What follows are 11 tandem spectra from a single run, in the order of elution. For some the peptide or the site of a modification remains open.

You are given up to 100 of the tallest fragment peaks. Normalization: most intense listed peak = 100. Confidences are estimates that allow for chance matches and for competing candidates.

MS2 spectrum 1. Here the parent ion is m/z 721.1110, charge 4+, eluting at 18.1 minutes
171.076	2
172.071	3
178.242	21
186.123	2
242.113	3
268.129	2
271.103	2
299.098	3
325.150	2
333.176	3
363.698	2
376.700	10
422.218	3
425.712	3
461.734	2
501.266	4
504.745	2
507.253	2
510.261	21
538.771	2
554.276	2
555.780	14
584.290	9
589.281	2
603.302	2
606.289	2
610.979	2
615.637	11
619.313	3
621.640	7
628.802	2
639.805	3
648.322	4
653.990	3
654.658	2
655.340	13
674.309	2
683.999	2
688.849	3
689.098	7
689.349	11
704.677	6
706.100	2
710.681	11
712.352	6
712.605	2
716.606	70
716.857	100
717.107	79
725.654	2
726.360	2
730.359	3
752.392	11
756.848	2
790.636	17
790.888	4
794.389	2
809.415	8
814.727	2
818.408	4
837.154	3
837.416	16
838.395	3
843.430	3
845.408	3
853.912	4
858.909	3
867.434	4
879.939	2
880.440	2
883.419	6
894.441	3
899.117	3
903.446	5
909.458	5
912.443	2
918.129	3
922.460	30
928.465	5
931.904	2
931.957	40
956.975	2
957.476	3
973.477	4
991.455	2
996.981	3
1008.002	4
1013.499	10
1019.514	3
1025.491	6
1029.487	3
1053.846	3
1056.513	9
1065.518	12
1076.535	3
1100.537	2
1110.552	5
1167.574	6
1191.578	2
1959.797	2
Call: EGGKGPRGETGPAGRP[+15.9949]GEVGPP[+15.9949]GPPGPAGEK
Probability correct: 0.70
Not ruled out: another sequence or form [0.30]
Precursor neutral mass: 2880.415 Da
Fragment ions:
ion	m/z
y3	333.176
y5	501.266
y7	655.340
y8	752.392
y8++	376.700
y9	809.415
y10	922.460
y10++	461.734
y11	1019.514
y11++	510.261
y12	1076.535
y12++	538.771
y19++	879.939
y20++	928.465
y20+++	619.313
y21++	956.975
y24++	1100.537
y26+++	818.408
y27+++	837.416
y29+++	899.117
y30+++	918.129
y30++++	688.849
b18++	853.912
b19++	903.446
b20++	931.957
b20+++	621.640
b21+++	653.990
b23++	1065.518
b23+++	710.681
b26+++	794.389
b30+++	912.443
b9-H2O++	425.712
b11-H2O++	504.745
b13-NH3++	589.281
b19-H2O++	894.441
b23-H2O++	1056.513
p-H2O++++	716.606
p-NH3++++	716.857
int P[+15.9949]G	171.076
int GK	186.123
int GPP[+15.9949]	268.129
int GPP[+15.9949]G	325.150
y30++++ isotope	689.098
y30++++ 2nd isotope	689.349
p-NH3++++ isotope	717.107
y19++ isotope	880.440
y21++ isotope	957.476

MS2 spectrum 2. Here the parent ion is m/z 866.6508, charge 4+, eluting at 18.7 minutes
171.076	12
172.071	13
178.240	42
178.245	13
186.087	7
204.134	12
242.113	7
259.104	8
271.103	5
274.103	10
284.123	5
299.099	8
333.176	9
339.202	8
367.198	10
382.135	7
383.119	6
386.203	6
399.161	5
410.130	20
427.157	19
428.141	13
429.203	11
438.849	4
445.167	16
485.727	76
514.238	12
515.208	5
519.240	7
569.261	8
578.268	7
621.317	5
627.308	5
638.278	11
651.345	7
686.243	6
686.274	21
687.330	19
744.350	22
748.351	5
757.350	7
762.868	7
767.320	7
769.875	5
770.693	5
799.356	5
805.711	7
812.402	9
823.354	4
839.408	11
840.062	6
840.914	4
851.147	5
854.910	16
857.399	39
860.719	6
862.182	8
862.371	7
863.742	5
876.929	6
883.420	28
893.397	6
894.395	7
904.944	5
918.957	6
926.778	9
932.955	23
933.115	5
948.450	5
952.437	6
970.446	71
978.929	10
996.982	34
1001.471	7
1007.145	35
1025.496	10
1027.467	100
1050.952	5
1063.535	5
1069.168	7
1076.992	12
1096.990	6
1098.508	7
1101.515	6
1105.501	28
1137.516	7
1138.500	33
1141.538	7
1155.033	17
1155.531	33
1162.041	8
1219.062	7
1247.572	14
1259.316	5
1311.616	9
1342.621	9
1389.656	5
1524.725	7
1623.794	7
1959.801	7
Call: GNSGEP[+15.9949]GAP[+15.9949]GSKGDTGAKGEP[+15.9949]GPVGVQGP[+15.9949]P[+15.9949]GPAGEEGK
Probability correct: 0.35
Not ruled out: another sequence or form [0.65]
Precursor neutral mass: 3462.574 Da
Fragment ions:
ion	m/z
y2	204.134
y3	333.176
y5	519.240
y7	687.330
y8	744.350
y9	857.399
y9++	429.203
y10	970.446
y10++	485.727
y11	1027.467
y11++	514.238
y12	1155.531
y12++	578.268
y14	1311.616
y18++	839.408
y30++	1389.656
y30+++	926.778
y33+++	1007.145
y35+++	1069.168
b2	172.071
b3	259.104
b5	445.167
b8	686.274
b22++	978.929
b24++	1076.992
b25++	1105.501
b26++	1155.033
b27++	1219.062
b28++	1247.572
y10-H2O	952.437
y12-H2O	1137.516
y12-NH3	1138.500
y12-H2O++	569.261
b4-NH3	299.099
b5-H2O	427.157
b5-NH3	428.141
b25-NH3++	1096.990
int P[+15.9949]G	171.076
int QG	186.087
int P[+15.9949]GA	242.113
int SGE	274.103
int GP[+15.9949]P[+15.9949]	284.123
int P[+15.9949]GPV	367.198
int P[+15.9949]GSK	386.203

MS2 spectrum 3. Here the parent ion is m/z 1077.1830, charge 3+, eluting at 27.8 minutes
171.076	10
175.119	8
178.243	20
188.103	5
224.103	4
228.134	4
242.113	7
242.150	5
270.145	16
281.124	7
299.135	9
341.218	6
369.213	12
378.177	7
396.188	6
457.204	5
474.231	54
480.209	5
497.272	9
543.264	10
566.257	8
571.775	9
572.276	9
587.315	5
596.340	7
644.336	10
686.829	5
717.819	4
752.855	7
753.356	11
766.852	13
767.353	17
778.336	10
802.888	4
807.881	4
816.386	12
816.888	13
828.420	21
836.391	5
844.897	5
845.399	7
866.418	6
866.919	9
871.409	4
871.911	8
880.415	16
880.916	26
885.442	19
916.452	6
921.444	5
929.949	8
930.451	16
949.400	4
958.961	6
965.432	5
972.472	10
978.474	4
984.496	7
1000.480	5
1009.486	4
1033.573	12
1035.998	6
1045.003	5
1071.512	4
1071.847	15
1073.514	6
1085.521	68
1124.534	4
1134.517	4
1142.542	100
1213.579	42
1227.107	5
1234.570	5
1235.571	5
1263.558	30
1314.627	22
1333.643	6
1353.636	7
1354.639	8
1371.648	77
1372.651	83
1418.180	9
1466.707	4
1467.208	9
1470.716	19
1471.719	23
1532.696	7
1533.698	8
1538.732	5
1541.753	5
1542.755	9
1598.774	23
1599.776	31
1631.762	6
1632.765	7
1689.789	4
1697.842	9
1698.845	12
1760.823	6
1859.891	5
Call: GPSGPP[+15.9949]GPDGNKGEP[+15.9949]GVVGAVGTAGP[+15.9949]SGPSGLP[+15.9949]GER
Probability correct: 0.75
Not ruled out: another sequence or form [0.25]
Precursor neutral mass: 3228.527 Da
Fragment ions:
ion	m/z
y1	175.119
y4	474.231
y5	587.315
y6	644.336
y8	828.420
y9	885.442
y10	972.472
y11	1085.521
y11++	543.264
y12	1142.542
y12++	571.775
y13	1213.579
y14	1314.627
y15	1371.648
y16	1470.716
y17	1541.753
y18	1598.774
y19	1697.842
b3	242.113
b4	299.135
b5	396.188
b7	566.257
b9	778.336
b11	949.400
b13	1134.517
b14	1263.558
b17	1532.696
b17++	766.852
b18	1631.762
b18++	816.386
b19++	844.897
b20++	880.415
b21++	929.949
y4-NH3	457.204
y12-H2O	1124.534
y15-H2O	1353.636
b3-H2O	224.103
b4-H2O	281.124
b5-H2O	378.177
b19-NH3++	836.391
b20-H2O++	871.409
b21-NH3++	921.444
b23-NH3++	1000.480
b24-NH3++	1035.998
a14	1235.571
p-NH3+++	1071.512
int P[+15.9949]G	171.076
int VGA	228.134
int P[+15.9949]GV	270.145
int P[+15.9949]GVV	369.213
int PP[+15.9949]GPD	480.209
int P[+15.9949]GVVGA	497.272
y12++ isotope	572.276
b17++ isotope	767.353
b18++ isotope	816.888
b19++ isotope	845.399
b20-H2O++ isotope	871.911
b20++ isotope	880.916
b21++ isotope	930.451
p-NH3+++ isotope	1071.847
y15-H2O isotope	1354.639
y15 isotope	1372.651
y16 isotope	1471.719
b17 isotope	1533.698
y17 isotope	1542.755
y18 isotope	1599.776
b18 isotope	1632.765
y19 isotope	1698.845

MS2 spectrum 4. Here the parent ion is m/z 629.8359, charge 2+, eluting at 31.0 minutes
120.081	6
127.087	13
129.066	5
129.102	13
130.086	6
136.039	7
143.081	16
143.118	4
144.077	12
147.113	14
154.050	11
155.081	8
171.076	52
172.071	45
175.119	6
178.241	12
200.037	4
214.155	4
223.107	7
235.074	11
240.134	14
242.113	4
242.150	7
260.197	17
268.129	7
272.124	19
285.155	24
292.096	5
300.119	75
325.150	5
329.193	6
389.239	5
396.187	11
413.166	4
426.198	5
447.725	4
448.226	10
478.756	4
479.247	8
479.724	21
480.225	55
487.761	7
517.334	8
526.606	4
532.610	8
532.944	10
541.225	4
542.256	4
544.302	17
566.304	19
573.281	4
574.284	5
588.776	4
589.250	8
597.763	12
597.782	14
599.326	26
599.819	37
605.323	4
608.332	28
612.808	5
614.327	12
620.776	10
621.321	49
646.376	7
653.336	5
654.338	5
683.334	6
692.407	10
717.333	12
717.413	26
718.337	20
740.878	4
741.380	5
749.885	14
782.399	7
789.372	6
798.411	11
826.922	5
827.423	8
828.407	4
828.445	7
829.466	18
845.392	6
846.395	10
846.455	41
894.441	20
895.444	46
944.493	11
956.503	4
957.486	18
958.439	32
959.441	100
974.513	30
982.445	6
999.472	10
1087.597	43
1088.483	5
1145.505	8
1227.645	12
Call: [+43.0058]-QLQEAEKELK
Probability correct: 0.85
Not ruled out: another sequence or form [0.15]
Modified residues: carbamylation on the N-terminus
Intensity explained: 31%
Protein: Laminin subunit gamma-1 (LAMC1, P11047)
Protein positions: 1467-1476
Protein's organism: Homo sapiens
Precursor neutral mass: 1257.657 Da
Order taken from the database: none
Fragment ions:
ion	m/z
y1	147.113
y2	260.197
y3	389.239
y4	517.334
y5	646.376
y6	717.413
y7	846.455
y8	974.513
y8++	487.761
y9	1087.597
y9++	544.302
b1	172.071
b2	285.155
b4	542.256
b8	999.472
y1-H2O	129.102
y1-NH3	130.086
y7-H2O	828.445
y8-H2O	956.503
y8-NH3	957.486
y8-H2O++	478.756
y8-NH3++	479.247
b2-NH3	268.129
b3-NH3	396.187
b8-NH3	982.445
a1	144.077
p-NH3++	621.321

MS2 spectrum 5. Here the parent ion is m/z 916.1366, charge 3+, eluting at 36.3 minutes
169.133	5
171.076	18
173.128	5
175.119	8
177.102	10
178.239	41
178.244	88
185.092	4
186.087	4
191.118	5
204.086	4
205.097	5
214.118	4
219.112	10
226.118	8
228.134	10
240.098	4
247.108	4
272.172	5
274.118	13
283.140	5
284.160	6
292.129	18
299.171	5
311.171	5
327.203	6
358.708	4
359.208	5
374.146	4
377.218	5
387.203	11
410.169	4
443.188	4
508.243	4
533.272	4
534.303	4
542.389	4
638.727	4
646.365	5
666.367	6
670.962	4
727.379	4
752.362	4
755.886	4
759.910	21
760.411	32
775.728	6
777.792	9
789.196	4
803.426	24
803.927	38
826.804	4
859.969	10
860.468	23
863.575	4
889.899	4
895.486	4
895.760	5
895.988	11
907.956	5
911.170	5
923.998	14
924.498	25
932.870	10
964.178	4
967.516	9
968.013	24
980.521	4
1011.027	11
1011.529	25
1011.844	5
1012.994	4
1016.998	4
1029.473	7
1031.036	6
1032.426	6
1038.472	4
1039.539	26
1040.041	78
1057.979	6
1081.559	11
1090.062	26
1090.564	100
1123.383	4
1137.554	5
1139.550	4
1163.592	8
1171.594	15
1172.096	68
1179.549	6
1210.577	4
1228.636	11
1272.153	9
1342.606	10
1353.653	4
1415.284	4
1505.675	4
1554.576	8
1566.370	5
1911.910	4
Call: GFSLYTGSSGALSP[+15.9949]GGPQAQIAPRPASR
Probability correct: 0.70
Not ruled out: another sequence or form [0.30]
Precursor neutral mass: 2745.388 Da
Fragment ions:
ion	m/z
y1	175.119
y12++	646.365
y15++	759.910
y16++	803.426
y17++	859.969
y18++	895.486
y19++	923.998
y20++	967.516
y21++	1011.027
y22++	1039.539
y23++	1090.062
y24++	1171.594
b2	205.097
b3	292.129
y6-NH3	666.367
y22-NH3++	1031.036
y23-NH3++	1081.559
b3-H2O	274.118
b4-H2O	387.203
b13-H2O	1210.577
a2	177.102
int GPQ	283.140
y15++ isotope	760.411
y16++ isotope	803.927
y19++ isotope	924.498
y21++ isotope	1011.529

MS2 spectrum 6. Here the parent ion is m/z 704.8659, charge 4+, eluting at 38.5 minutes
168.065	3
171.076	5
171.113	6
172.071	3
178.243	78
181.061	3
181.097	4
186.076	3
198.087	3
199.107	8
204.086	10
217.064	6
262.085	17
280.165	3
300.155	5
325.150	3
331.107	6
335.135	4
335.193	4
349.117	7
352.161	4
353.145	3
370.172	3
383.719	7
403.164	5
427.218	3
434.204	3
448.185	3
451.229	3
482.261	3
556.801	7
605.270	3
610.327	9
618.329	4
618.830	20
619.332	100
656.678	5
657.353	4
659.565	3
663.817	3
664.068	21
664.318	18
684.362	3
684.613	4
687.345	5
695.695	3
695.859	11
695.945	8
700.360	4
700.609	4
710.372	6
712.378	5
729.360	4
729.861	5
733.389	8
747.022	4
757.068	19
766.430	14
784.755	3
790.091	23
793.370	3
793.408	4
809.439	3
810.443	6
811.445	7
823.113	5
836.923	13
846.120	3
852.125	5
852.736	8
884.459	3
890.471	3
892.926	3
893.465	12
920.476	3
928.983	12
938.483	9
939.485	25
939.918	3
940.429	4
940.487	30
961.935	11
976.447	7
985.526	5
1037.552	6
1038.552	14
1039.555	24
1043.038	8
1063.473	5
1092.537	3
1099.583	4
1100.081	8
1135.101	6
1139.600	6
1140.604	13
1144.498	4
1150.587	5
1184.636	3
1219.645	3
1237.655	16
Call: M[+15.9949]NSVVALDLAISKETDAFQPHKQTR at M+1
Probability correct: 0.99
Modified residues: oxidation on M1
Intensity explained: 28%
Protein: Nidogen-1 (NID1, P14543)
Protein positions: 1170-1194
Protein's organism: Homo sapiens
Precursor neutral mass: 2815.434 Da (M+1 peak)
Order taken from the database: M1-N2, E14-D16, A17-Q19, H21-R25
Fragment ions:
ion	m/z
y5++	335.193
y6	766.430
y6++	383.719
y9++	556.801
y12++	729.360
y13++	793.408
y14++	836.923
y15++	893.465
y16++	928.983
y17++	985.526
y17+++	657.353
y18++	1043.038
y18+++	695.695
y19++	1099.583
y19+++	733.389
y20++	1135.101
y20+++	757.068
y21++	1184.636
y21+++	790.091
y22+++	823.113
y23+++	852.125
b2	262.085
b3	349.117
b4	448.185
y15-H2O++	884.459
y16-NH3++	920.476
b2-CH4SO	198.087
b3-H2O	331.107
p-NH3++++	700.360
int ALD	300.155
p-NH3++++ isotope	700.609
y12++ isotope	729.861
y19++ isotope	1100.081

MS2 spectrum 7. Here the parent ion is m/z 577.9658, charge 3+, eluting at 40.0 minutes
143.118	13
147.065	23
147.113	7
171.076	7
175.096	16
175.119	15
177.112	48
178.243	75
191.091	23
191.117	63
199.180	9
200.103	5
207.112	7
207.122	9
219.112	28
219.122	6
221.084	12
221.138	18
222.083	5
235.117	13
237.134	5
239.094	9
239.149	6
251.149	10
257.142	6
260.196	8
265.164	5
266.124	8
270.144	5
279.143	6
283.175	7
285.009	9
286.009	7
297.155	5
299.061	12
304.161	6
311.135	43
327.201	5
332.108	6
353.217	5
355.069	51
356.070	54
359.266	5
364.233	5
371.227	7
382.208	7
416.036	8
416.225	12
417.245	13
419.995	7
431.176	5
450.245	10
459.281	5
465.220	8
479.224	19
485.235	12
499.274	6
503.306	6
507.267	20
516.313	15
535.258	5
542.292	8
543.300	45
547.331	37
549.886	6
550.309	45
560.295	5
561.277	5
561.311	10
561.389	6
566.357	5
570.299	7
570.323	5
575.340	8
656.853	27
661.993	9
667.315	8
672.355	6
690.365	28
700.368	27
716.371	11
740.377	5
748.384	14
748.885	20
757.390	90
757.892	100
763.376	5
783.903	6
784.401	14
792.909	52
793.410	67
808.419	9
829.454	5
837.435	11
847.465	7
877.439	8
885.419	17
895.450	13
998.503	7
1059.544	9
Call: FANSPRPDLW[+31.9898]VLER
Probability correct: 0.90
Modified residues: dioxidation on W10
Intensity explained: 38%
Precursor neutral mass: 1730.876 Da
Order taken from the database: P5-R6, P7-D8
Fragment ions:
ion	m/z
y1	175.119
y2	304.161
y3	417.245
y4	516.313
y6	847.465
y8	1059.544
y10++	656.853
y11++	700.368
y12++	757.390
y13++	792.909
b2	219.112
b8	885.419
b9	998.503
y5-H2O	716.371
y6-H2O	829.454
y12-H2O++	748.384
y13-H2O++	783.903
y13-NH3++	784.401
a2	191.117
y12-H2O++ isotope	748.885
y12++ isotope	757.892
y13++ isotope	793.410

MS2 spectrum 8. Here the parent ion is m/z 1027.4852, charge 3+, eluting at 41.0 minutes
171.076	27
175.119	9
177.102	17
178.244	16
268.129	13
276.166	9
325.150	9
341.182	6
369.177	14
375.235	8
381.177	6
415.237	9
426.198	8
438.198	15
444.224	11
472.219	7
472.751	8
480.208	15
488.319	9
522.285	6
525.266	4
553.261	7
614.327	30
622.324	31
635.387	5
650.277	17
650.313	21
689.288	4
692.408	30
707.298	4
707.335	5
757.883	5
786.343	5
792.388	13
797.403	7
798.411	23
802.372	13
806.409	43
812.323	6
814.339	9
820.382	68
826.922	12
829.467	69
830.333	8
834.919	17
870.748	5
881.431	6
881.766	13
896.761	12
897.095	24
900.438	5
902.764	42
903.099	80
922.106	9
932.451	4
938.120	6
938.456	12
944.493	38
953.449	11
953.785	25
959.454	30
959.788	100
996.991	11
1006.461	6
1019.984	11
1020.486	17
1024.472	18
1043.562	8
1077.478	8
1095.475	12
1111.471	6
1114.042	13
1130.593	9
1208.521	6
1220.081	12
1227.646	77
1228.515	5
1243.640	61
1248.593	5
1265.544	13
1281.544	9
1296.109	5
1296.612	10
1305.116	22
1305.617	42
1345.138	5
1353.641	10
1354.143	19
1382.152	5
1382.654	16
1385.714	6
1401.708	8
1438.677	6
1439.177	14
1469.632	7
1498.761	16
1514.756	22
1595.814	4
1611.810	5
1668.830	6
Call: GFP[+15.9949]GPP[+15.9949]GPDGLP[+15.9949]GSMGPP[+15.9949]GTP[+15.9949]SVDHGFLVTR
Probability correct: 0.70
Not ruled out: another sequence or form [0.30]
Precursor neutral mass: 3079.434 Da
Fragment ions:
ion	m/z
y1	175.119
y2	276.166
y3	375.235
y4	488.319
y5	635.387
y6	692.408
y7	829.467
y7++	415.237
y8	944.493
y8++	472.751
y9	1043.562
y9++	522.285
y10	1130.593
y11	1243.640
y11++	622.324
y13	1401.708
y14	1514.756
y14++	757.883
y15	1611.810
y15++	806.409
y16	1668.830
y16++	834.919
y17++	900.438
y22++	1114.042
y24++	1220.081
y25++	1248.593
y26++	1305.116
y27++	1353.641
y28++	1382.152
y29++	1438.677
y29+++	959.454
b5	472.219
b11	1024.472
b16	1469.632
y15-H2O++	797.403
y20-H2O++	1019.984
y20-NH3++	1020.486
y26-H2O++	1296.109
y26-NH3++	1296.612
y27-NH3++	1345.138
b11-H2O	1006.461
a2	177.102
a5	444.224
int P[+15.9949]GP	268.129
int GPP[+15.9949]G	325.150
int GLP[+15.9949]G	341.182
int PP[+15.9949]GT	369.177
int P[+15.9949]GPP[+15.9949]	381.177
int P[+15.9949]GPP[+15.9949]G	438.198
int PP[+15.9949]GPD	480.208
int P[+15.9949]GPDGL	553.261
y26++ isotope	1305.617
y27++ isotope	1354.143
y28++ isotope	1382.654
y29++ isotope	1439.177

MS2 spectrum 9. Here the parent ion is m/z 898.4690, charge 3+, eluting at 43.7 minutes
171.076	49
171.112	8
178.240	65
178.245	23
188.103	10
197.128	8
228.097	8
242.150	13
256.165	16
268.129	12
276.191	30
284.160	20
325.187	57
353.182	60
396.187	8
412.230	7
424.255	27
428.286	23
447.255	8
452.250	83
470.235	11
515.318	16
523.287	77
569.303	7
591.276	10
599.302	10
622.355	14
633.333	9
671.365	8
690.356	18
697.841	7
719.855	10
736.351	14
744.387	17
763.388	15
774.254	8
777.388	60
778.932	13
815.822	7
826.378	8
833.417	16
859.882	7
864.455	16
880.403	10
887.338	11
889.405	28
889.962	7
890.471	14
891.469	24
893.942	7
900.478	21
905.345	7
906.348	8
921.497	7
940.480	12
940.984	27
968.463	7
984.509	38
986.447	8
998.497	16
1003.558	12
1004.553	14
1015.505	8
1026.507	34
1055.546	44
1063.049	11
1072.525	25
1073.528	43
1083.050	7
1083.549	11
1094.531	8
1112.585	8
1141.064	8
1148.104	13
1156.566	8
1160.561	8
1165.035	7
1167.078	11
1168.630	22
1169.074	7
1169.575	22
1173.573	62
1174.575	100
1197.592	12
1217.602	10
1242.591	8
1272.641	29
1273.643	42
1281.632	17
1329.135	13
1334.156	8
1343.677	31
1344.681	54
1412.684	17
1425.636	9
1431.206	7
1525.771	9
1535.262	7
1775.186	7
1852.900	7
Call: unknown
Precursor neutral mass: 2692.385 Da

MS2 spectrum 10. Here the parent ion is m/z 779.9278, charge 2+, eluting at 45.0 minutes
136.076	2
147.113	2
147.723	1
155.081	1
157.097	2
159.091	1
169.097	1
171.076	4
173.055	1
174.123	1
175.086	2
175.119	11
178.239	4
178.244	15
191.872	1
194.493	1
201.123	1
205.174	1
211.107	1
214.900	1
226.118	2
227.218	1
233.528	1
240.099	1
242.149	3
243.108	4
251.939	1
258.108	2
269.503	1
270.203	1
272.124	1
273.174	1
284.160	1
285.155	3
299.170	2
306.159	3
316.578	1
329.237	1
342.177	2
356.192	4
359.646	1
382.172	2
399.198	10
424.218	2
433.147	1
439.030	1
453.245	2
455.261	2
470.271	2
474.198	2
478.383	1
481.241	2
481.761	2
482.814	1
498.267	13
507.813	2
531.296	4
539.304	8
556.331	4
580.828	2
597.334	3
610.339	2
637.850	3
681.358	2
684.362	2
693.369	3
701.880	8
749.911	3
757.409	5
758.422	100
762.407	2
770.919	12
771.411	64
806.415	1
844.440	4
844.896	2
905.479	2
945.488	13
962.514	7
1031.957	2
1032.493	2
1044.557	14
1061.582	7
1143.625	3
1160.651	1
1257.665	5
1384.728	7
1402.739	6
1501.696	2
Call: [+43.0058]-IQNVVTSFAPQRR
Probability correct: 0.90
Modified residues: carbamylation on the N-terminus
Intensity explained: 54%
Protein: Laminin subunit beta-2 (LAMB2, P55268)
Protein positions: 108-120
Protein's organism: Homo sapiens
Precursor neutral mass: 1557.841 Da
Order taken from the database: T6-A9, P10-R12
Fragment ions:
ion	m/z
y1	175.119
y4	556.331
y8	962.514
y8++	481.761
y9	1061.582
y9++	531.296
y10	1160.651
y10++	580.828
y11++	637.850
y12++	701.880
b1	157.097
b2	285.155
b3	399.198
b4	498.267
b5	597.334
b12	1384.728
y4-NH3	539.304
y5-NH3	610.339
y6-NH3	757.409
y7-NH3	844.440
y8-NH3	945.488
y9-NH3	1044.557
y10-NH3	1143.625
y11-NH3	1257.665
y12-NH3++	693.369
b3-NH3	382.172
b4-NH3	481.241
b6-NH3	681.358
b12-NH3++	684.362
a4	470.271
p-H2O++	770.919
p-NH3++	771.411
int AP	169.097
int VT	201.123
int PQ	226.118
int QN	243.108
int QNV	342.177

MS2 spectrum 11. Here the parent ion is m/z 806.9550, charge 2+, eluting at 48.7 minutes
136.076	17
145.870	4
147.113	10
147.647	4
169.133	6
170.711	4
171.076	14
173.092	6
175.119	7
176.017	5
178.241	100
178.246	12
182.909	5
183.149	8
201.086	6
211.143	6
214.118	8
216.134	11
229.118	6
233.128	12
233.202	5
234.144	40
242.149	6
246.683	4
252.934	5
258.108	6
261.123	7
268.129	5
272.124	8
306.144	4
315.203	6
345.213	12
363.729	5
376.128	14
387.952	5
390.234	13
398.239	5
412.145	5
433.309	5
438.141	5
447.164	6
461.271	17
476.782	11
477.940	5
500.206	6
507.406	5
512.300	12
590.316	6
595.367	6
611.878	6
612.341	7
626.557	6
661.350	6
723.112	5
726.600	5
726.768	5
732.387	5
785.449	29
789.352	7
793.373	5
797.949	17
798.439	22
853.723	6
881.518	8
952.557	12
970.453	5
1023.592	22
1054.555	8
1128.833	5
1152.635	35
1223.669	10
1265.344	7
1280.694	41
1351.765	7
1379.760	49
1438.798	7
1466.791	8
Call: [+43.0058]-GILALRDVAAEAGVSK
Probability correct: 0.75
Not ruled out: another sequence or form [0.25]
Precursor neutral mass: 1611.895 Da
Fragment ions:
ion	m/z
y1	147.113
y2	234.144
y4	390.234
y5	461.271
y6	590.316
y7	661.350
y8	732.387
b2	214.118
b4	398.239
b8	881.518
b9	952.557
b9++	476.782
b10	1023.592
b10++	512.300
b11	1152.635
b12	1223.669
b12++	612.341
b13	1280.694
b14	1379.760
b15	1466.791
y2-H2O	216.134
y3-H2O	315.203
a14	1351.765
a15	1438.798
p-H2O++	797.949
p-NH3++	798.439
int AE-CO	173.092
int AE	201.086
int VAA	242.149
int EAG	258.108
int AAE	272.124

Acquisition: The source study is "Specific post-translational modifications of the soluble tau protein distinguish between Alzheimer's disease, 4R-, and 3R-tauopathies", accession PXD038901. Species sampled: Homo sapiens. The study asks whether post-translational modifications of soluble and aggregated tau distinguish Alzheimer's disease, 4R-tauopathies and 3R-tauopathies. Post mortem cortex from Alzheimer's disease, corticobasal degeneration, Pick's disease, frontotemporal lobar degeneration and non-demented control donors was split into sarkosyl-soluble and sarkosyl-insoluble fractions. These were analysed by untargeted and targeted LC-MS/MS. The sample: material: post mortem brain cortex. Enzyme used for proteolysis: trypsin. Precursors were fragmented using HCD; instrument: Orbitrap Fusion Lumos.